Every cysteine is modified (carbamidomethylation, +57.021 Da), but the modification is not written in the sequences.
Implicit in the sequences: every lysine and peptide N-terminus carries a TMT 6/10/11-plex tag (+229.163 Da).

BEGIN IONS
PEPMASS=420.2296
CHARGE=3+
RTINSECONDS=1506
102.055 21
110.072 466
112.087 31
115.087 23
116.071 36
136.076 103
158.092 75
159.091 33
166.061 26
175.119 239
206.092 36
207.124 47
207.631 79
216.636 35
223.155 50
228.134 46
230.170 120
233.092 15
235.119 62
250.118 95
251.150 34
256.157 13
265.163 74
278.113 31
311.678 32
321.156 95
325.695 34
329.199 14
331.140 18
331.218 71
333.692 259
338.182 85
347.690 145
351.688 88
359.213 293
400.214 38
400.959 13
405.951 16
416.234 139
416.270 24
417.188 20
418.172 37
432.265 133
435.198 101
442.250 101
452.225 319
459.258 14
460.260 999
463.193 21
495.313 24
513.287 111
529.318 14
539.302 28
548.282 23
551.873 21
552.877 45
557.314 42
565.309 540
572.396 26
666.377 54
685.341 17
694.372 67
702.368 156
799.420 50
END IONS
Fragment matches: 175.119: y1 +R, 338.182: y2 +Y, 452.225: y3 +N, 565.309: y4 +I, 702.368: y5 +H, 351.688: y5++, 799.420: y6 +P, 400.214: y6++, 359.213: b1 +E, 460.260: b2 +T, 557.314: b3 +P, 694.372: b4 +H, 347.690: b4++, 158.092: y1-NH3, 321.156: y2-NH3, 435.198: y3-NH3, 548.282: y4-NH3, 685.341: y5-NH3, 442.250: b2-H2O, 539.302: b3-H2O, 331.218: a1, 432.265: a2, 529.318: a3, 666.377: a4, 207.124: int(PH-CO), 223.155: int(HI-CO), 228.134: int(IN), 235.119: int(PH), 250.118: int(NY-CO), 251.150: int(HI), 278.113: int(NY), 102.055: E immonium, 110.072: H immonium, 112.087: R-NH3 immonium, 136.076: Y immonium, 230.170: tag ion
Peptide call: ETPHINYR (very strong)
Elemental formula: C53[13C]4H88N15[15N]O16; Theoretical neutral mass: 1257.6669 Da; Error: +0.1 ppm; Backbone bonds with an ion: 7 of 7; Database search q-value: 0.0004; Protein: RNA binding motif protein 6 (Rbm6, A0A8I6A326); Protein positions: 150-157; Observed mass: 1257.667 Da

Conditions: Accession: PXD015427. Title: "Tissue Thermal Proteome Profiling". Source species: Rattus norvegicus. The enzyme used for digestion was trypsin. Fragment spectra were generated by HCD and measured on Q Exactive.